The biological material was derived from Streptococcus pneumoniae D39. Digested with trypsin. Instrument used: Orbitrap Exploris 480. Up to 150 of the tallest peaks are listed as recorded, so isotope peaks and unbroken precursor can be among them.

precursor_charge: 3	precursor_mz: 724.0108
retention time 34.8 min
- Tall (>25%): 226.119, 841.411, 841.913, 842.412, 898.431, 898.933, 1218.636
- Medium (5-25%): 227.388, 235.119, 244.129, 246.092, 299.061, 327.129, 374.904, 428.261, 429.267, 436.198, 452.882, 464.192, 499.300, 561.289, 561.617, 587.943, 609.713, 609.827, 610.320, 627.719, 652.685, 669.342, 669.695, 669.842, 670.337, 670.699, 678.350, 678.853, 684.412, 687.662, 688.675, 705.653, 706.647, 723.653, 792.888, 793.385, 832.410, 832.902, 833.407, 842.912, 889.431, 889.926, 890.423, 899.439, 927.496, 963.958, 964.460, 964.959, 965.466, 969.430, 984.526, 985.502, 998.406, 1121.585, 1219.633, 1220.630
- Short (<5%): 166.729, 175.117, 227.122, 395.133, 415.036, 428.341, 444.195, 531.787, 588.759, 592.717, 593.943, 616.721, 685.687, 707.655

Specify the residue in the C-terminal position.
Arginine, i.e. R.

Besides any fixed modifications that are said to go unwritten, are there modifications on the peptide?
None to report.

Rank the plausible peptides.
* GSVMNPNDHPHGGGEGKAPVGR, probability 0.99

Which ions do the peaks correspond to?
y1 +R	175.117
y4 +PVG	428.261
y5 +A	499.300
y7 +GK	684.412
y10 +GGE	927.496
y11 +G	984.526
y12 +H	1121.585
y12++	561.289
y13 +P	1218.636
y13++	609.827
y14++ +H	678.350
y16++ +ND	792.888
y17++ +P	841.411
y18++ +N	898.431
y19++ +M	963.958
b3 +GSV	244.129
y14-H2O++	669.342
y17-H2O++	832.410
y17-NH3++	832.902
y18-H2O++	889.431
y18-NH3++	889.926
b3-H2O	226.119
internal HP	235.119
internal MN	246.092
internal PND	327.129
internal PNDH	464.192
b3-H2O 13C	227.122
y4 13C	429.267
y14-H2O++ 13C	669.842
y14++ 13C	678.853
y16++ 13C	793.385
y17-NH3++ 13C	833.407
y17++ 13C	841.913
y17++ 13C2	842.412
y17++ 13C3	842.912
y18-NH3++ 13C	890.423
y18++ 13C	898.933
y18++ 13C2	899.439
y19++ 13C	964.460
y19++ 13C2	964.959
y19++ 13C3	965.466
y13 13C	1219.633
y13 13C2	1220.630

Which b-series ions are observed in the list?
b3.

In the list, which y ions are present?
y1, y4, y5, y7, y10, y11, y12, y13, y14, y16, y17, y18 and y19.

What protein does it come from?
Large ribosomal subunit protein uL2 (rplB, Q04MN3), residues 222 to 243.

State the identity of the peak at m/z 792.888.
At m/z 792.888 the ion is y16++, which denotes the last 16 residues (NDHPHGGGEGKAPVGR), charge 2+.